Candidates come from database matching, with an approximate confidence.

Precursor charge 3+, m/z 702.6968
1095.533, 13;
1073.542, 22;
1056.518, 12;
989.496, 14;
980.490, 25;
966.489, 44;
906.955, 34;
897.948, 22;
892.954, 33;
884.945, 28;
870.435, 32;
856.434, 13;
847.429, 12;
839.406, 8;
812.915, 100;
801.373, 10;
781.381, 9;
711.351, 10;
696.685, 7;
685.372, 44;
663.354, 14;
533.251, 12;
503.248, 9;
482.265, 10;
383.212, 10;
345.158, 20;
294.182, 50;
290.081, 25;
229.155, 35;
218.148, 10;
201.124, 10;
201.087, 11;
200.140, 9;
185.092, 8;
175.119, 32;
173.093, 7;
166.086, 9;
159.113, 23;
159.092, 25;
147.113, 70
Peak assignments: 812.915: b14++, 147.113: y1, 294.182: y2, 685.372: b6, 906.955: b16++, 870.435: b8, 159.092: Imm-W, 980.490: b17++, 159.113: a2, 897.948: b16-H2O++, 663.354: b11++, 856.434: b15++, 1056.518: b9, 847.429: b15-H2O++, 482.265: y4, 711.351: y12++, 781.381: y7, 185.092: int(PS), 696.685: prec-H2O+++
Candidate sequences:
- SVNRIDANWIRPSDSTFK	0.90
Elemental formula: C92H144N28O29 | Calculated monoisotopic mass: 2105.0654 Da | Matched intensity: 58% | Cleavages seen: 8 of 17 | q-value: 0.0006 | Order taken from the database: S1-D6, A7-N8, I10-R11, P12-D14

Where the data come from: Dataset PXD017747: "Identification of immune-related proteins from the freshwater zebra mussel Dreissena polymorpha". Organism(s): Dreissena polymorpha. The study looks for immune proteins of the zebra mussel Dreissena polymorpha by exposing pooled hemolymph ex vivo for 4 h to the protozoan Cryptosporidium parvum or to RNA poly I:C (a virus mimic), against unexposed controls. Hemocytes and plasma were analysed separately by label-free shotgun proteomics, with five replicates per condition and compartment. Proteins were subjected to digestion with trypsin. Mass spectrometer: Q Exactive HF.